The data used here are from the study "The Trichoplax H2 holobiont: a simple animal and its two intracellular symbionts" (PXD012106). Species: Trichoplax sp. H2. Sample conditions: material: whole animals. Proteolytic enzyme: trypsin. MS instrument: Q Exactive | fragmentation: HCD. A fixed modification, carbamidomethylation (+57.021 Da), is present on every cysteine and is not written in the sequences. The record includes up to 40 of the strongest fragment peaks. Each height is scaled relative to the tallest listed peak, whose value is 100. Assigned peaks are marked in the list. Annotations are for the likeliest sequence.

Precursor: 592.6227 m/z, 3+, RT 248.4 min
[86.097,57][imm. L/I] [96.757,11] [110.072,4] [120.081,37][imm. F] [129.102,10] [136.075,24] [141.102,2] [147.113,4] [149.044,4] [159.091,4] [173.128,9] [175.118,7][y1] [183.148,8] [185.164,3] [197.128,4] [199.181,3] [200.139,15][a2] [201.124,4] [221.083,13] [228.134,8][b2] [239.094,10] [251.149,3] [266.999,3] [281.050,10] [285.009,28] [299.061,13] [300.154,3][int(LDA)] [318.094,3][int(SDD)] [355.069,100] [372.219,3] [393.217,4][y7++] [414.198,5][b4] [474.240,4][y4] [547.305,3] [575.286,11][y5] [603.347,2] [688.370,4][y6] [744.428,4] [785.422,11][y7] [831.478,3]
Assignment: NLDAISDDFPITANNR, highly likely, 90%
Formula: C75H118N22O28; Calculated mass: 1774.8486 Da; Mass error: -1.3 ppm; Explained intensity: 37%; Backbone bonds with an ion: 7 of 15; Protein match: T-complex protein 1 subunit epsilon (TRIADDRAFT_37252, B3RQ14); Location: 148-163; Stretches of unproven order: N1-L2, D3-A4, I5-F9, A13-N15